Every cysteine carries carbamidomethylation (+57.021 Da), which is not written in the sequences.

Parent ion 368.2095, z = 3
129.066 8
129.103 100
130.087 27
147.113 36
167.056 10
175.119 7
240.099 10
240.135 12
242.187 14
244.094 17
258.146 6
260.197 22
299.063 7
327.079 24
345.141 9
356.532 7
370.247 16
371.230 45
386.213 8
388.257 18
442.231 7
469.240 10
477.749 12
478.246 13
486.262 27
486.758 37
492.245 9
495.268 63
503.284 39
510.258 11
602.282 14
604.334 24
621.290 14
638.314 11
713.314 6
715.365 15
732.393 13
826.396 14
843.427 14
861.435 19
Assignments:
- y1, 147.113
- y2, 260.197
- y3, 388.257
- y4, 503.284
- y5, 604.334
- y6, 732.393
- y7, 861.435
- y8++, 495.268
- b2, 242.187
- b3, 371.230
- b6, 715.365
- b7, 843.427
- y1-H2O, 129.103
- y1-NH3, 130.087
- y3-H2O, 370.247
- y4-NH3, 486.262
- y8-NH3++, 486.758
- b7-NH3, 826.396
- int(KE-H2O), 240.135
- int(DQ), 244.094
- int(KE), 258.146
- int(QTD), 345.141
What it could be: {"LKEQTDQLK": 0.99}
Modified residues: none
Theoretical neutral mass: 1101.6030 Da
Intensity explained: 76%
Cleavages seen: 8 of 8
Protein: Protein AKNAD1 (AKNAD1, Q5T1N1)
Protein positions: 384-392
Precursor neutral mass: 1101.607 Da
Order taken from the database: none

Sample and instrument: Sample: Homo sapiens. Peptides were produced with trypsin as the protease. MS2 fragmentation method: HCD.